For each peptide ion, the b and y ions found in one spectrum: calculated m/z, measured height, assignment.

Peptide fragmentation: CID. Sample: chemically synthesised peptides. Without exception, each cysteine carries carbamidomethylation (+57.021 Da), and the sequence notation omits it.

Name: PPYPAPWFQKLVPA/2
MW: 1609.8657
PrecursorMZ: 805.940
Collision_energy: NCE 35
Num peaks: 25
286.176 1 y3
358.176 5 b3
399.260 1 y4
455.229 1 b4
526.266 19 b5
527.355 4 y5
543.311 1 y9^2
606.814 2 b10^2
623.319 1 b6
663.356 25 b11^2
708.887 1 y12^2
712.890 100 b12^2
757.414 1 y13^2
761.416 3 b13^2
809.398 6 b7
956.466 14 b8
988.561 1 y8
1084.525 16 b9
1085.614 9 y9
1212.620 4 b10
1253.704 2 y11
1325.704 3 b11
1416.767 1 y12
1424.772 17 b12
1513.820 1 y13

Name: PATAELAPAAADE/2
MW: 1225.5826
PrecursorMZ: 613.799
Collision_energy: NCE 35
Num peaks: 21
263.087 9 y2
270.145 1 b3
334.124 7 y3
341.182 1 b4
405.162 4 y4
470.225 4 b5
476.199 2 y5
573.251 100 y6
583.309 27 b6
644.289 28 y7
654.346 96 b7
751.398 1 b8
757.373 3 y8
822.436 8 b9
886.415 1 y9
893.473 18 b10
957.452 1 y10
964.510 21 b11
1058.500 1 y11
1079.537 8 b12
1129.537 1 y12

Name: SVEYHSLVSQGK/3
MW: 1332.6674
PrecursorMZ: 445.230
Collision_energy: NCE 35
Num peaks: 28
147.113 1 y1
166.600 1 y3^2
187.108 8 b2
204.134 1 y2
210.116 1 y4^2
259.650 1 y5^2
308.640 1 b5^2
316.150 1 b3
316.192 1 y6^2
332.193 1 y3
352.156 1 b6^2
359.708 1 y7^2
408.698 2 b7^2
419.225 2 y4
428.238 3 y8^2
458.232 1 b8^2
479.214 1 b4
501.748 1 b9^2
509.769 5 y9^2
518.293 2 y5
565.777 24 b10^2
574.291 100 y10^2
616.273 1 b5
623.825 2 y11^2
631.377 1 y6
703.305 1 b6
718.409 1 y7
816.389 1 b7

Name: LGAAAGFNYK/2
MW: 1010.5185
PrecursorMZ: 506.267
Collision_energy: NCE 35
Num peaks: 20
147.113 1 y1
171.113 15 b2
242.150 19 b3
310.176 13 y2
313.187 25 b4
314.658 1 y5^2
384.224 51 b5
421.214 11 y8^2
424.219 9 y3
441.246 8 b6
449.725 3 y9^2
571.287 12 y4
588.314 7 b7
628.309 100 y5
699.346 72 y6
702.357 3 b8
770.383 29 y7
841.420 21 y8
865.420 3 b9
898.442 13 y9

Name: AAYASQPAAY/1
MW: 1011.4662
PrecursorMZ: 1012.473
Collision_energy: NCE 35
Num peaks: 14
306.145 4 b3
324.155 1 y3
377.182 9 b4
421.208 50 y4
464.214 9 b5
549.267 7 y5
592.273 74 b6
636.299 6 y6
689.325 7 b7
707.336 4 y7
760.362 20 b8
831.400 100 b9
870.399 15 y8
941.436 1 y9

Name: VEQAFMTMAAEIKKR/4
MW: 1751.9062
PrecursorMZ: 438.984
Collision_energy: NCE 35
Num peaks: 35
144.441 1 y3^3
152.111 1 y2^2
175.119 4 y1
182.136 1 y4^3
216.158 1 y3^2
225.150 1 y5^3
229.118 42 b2
272.508 1 y7^3
272.700 28 y4^2
303.214 2 y2
316.188 14 y8^3
349.871 64 y9^3
357.177 8 b3
372.740 12 y6^2
393.551 38 y10^3
408.259 82 y7^2
428.214 15 b4
466.253 5 y12^3
473.779 100 y8^2
526.939 5 b14^3
544.393 14 y4
551.953 7 y14^3
575.282 52 b5
589.823 53 y10^2
663.357 2 y11^2
673.436 1 y5
698.876 1 y12^2
706.323 19 b6
744.473 1 y6
807.371 6 b7
815.510 1 y7
938.411 1 b8
946.550 1 y8
1009.448 1 b9
1047.598 1 y9

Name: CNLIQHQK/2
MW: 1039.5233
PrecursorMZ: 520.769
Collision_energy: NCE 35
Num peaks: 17
147.113 1 y1
275.081 73 b2
275.171 73 y2
327.190 4 y5^2
383.732 6 y6^2
388.165 100 b3
412.230 53 y3
440.754 8 y7^2
447.716 30 b7^2
501.249 47 b4
540.289 71 y4
629.308 11 b5
653.373 75 y5
766.366 91 b6
766.457 91 y6
880.500 3 y7
894.425 31 b7

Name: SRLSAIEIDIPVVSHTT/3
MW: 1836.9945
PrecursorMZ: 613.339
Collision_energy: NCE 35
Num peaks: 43
179.116 1 b3^2
221.113 1 y2
222.632 1 b4^2
223.106 1 y4^2
244.140 1 b2
258.150 1 b5^2
272.640 1 y5^2
322.174 1 y6^2
357.224 2 b3
358.172 8 y3
370.701 49 y7^2
379.214 4 b7^2
427.243 14 y8^2
435.756 6 b8^2
444.257 3 b4
445.204 17 y4
484.756 9 y9^2
493.269 29 b9^2
515.294 5 b5
541.298 22 y10^2
544.273 29 y5
549.811 81 b10^2
598.338 16 b11^2
605.819 3 y11^2
628.378 4 b6
643.341 3 y6
647.872 41 b12^2
662.361 2 y12^2
697.406 34 b13^2
697.880 34 y13^2
740.394 100 y7
741.396 45 y14^2
757.420 13 b7
809.452 6 b15^2
853.478 11 y8
859.975 5 b16^2
870.504 3 b8
968.505 10 y9
985.531 20 b9
1081.589 1 y10
1098.615 21 b10
1294.737 1 b12
1480.837 1 b14

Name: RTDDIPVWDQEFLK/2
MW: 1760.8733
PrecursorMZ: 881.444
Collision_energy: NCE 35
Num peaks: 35
258.156 1 b2
260.197 1 y2
373.183 14 b3
399.211 1 b7^2
407.265 9 y3
483.240 4 y7^2
488.210 100 b4
492.251 1 b8^2
536.308 4 y4
549.764 3 b9^2
581.301 1 y9^2
601.294 50 b5
613.794 2 b10^2
664.366 38 y5
678.315 13 b11^2
695.356 8 y11^2
698.347 14 b6
751.849 12 b12^2
779.393 18 y6
797.415 34 b7
803.393 1 y13^2
808.391 8 b13^2
965.473 15 y7
983.495 20 b8
1064.541 6 y8
1098.521 69 b9
1161.594 57 y9
1226.580 9 b10
1274.678 65 y10
1355.623 23 b11
1389.705 18 y11
1502.691 21 b12
1504.732 1 y12
1605.780 2 y13
1615.775 14 b13

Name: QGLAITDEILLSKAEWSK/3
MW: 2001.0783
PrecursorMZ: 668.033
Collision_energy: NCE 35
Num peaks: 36
234.145 1 y2
275.137 1 y4^2
299.171 3 b3
370.208 1 b4
374.703 1 y6^2
418.219 2 y7^2
420.224 4 y3
474.761 2 y8^2
483.293 1 b5
531.303 2 y9^2
549.267 3 y4
584.340 1 b6
587.845 5 y10^2
620.304 7 y5
652.366 5 y11^2
691.898 1 b13^2
699.367 1 b7
709.880 9 y12^2
727.417 1 b14^2
748.399 3 y6
760.404 100 y13^2
791.938 1 b15^2
816.946 39 y14^2
828.410 1 b8
835.431 6 y7
852.464 26 y15^2
884.978 1 b16^2
909.006 13 y16^2
928.494 2 b17^2
937.517 3 y17^2
941.494 1 b9
948.515 4 y8
1054.578 1 b10
1061.599 2 y9
1167.662 1 b11
1174.683 1 y10